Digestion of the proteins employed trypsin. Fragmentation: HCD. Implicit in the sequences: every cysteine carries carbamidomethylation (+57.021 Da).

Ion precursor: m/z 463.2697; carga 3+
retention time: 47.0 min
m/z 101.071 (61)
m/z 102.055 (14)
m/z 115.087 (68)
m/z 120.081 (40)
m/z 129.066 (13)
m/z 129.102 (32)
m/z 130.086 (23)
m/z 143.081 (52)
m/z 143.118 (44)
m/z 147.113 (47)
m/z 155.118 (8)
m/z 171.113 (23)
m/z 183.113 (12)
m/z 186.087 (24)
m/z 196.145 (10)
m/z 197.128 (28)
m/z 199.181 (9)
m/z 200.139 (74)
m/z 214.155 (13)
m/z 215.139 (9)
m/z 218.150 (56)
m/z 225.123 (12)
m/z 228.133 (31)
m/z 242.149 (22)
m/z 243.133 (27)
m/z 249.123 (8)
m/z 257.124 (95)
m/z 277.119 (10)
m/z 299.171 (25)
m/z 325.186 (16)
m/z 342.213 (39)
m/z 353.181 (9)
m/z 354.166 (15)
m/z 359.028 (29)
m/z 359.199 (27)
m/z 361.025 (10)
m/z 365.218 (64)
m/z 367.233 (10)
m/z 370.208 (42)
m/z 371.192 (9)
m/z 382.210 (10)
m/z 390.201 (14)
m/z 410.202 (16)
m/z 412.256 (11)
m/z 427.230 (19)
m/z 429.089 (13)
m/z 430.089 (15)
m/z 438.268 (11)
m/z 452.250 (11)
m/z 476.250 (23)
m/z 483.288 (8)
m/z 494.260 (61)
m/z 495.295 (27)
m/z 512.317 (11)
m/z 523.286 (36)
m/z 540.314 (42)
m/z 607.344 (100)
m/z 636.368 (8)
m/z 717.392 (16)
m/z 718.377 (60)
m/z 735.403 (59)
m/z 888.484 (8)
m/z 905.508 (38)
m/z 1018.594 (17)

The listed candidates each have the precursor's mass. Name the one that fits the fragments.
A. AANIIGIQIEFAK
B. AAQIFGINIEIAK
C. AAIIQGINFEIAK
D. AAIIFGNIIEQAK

A
Match counts for b and y ions: 14 for A, 3 for B, 4 for C and 3 for D.

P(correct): 0.99
Peak assignments: 607.344 y5, 257.124 b3, 200.139 y2-H2O, 115.087 a2, 365.218 y3, 101.071 imm. Q, 494.260 y4, 718.377 y6-NH3, 735.403 y6, 218.150 y2, 143.081 b2, 147.113 y1, 143.118 int(IG-CO), 540.314 b6, 370.208 b4, 120.081 imm. F, 342.213 a4, 905.508 y8, 523.286 b6-NH3, 129.102 y1-H2O, 228.133 int(NI), 243.133 int(IE), 359.199 y6-H2O^2, 299.171 int(ANI), 186.087 int(AN), 130.086 y1-NH3, 476.250 y4-H2O, 171.113 int(IG), 242.149 int(IQ), 1018.594 y9, 717.392 y6-H2O, 102.055 imm. E, 390.201 int(IEF), 214.155 int(IQ-CO), 183.113 y3^2, 225.123 int(IE-H2O), 412.256 int(ANII), 512.317 a6, 277.119 int(EF), 215.139 int(IE-CO), 353.181 b4-NH3, 371.192 int(QIE), 483.288 b5, 888.484 y8-NH3, 636.368 b7-NH3, 249.123 int(EF-CO)